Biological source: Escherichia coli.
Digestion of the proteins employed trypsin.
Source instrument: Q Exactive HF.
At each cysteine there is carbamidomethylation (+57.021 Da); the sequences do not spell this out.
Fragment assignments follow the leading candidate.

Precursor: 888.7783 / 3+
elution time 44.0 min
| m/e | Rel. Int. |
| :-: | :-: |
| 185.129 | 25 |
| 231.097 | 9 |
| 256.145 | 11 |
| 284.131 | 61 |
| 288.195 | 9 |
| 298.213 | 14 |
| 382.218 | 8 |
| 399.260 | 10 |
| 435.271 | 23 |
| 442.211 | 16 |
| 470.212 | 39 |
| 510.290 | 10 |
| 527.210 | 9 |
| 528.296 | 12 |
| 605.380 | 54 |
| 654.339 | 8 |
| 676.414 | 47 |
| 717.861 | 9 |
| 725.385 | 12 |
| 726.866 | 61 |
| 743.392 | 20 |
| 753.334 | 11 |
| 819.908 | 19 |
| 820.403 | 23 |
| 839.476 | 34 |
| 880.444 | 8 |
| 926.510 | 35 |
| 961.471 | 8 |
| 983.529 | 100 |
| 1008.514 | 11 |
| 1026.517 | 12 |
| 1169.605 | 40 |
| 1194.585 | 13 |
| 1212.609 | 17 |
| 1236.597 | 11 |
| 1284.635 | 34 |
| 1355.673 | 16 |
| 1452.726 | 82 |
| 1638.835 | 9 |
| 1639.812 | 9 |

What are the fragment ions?
m/z 185.13: b2
m/z 231.10: TE internal
m/z 298.21: b3
m/z 399.26: b4
m/z 435.27: y3
m/z 510.29: b5-H2O
m/z 605.38: y5
m/z 676.41: y6
m/z 717.86: y13-H2O++
m/z 725.39: b7-H2O
m/z 726.87: y13++
m/z 743.39: b7
m/z 753.33: PWWPAD internal
m/z 819.91: y14++
m/z 820.40: y14++ M+1
m/z 839.48: y7
m/z 926.51: y8
m/z 961.47: y16++
m/z 983.53: y9
m/z 1008.51: b9-H2O
m/z 1026.52: b9
m/z 1169.61: y10
m/z 1194.59: b10-H2O
m/z 1212.61: b10
m/z 1284.64: y11
m/z 1355.67: y12
m/z 1452.73: y13

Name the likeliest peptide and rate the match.
ALLTESQPWWPADWGSYAGLFIR
Chance of being right: 99%

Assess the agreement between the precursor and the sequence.
Theory gives m/z 888.7797; the error is then -1.6 ppm.

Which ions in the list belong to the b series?
b2, b3, b4, b7, b9 and b10.